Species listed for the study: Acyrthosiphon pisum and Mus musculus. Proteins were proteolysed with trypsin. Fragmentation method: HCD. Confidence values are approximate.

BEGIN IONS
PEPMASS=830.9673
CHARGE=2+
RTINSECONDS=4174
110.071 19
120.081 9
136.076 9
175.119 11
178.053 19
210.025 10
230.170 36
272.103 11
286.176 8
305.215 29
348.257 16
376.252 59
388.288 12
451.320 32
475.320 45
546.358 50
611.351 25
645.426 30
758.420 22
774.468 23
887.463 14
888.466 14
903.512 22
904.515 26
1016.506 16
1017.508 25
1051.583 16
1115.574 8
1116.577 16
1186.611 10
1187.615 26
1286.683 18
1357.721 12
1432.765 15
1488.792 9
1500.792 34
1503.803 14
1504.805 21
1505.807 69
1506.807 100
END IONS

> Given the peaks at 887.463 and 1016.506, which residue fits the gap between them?
The gap amounts to 129.043; the matching residue is glutamate (E) at residue mass 129.043.

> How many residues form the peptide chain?
9 amino acid residues.

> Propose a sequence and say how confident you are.
[TMTpro]-AVAVEEFC[Carbamidomethyl]K[TMTpro] (secure)

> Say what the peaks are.
451.320  y(1)
611.351  y(2)
758.420  y(3)
887.463  y(4)
1016.506  y(5)
1115.574  y(6)
1186.611  y(7)
376.252  b(1)
475.320  b(2)
546.358  b(3)
645.426  b(4)
774.468  b(5)
903.512  b(6)
348.257  a(1)
120.081  F immonium
305.215  cleaved tag
888.466  y(4) M+1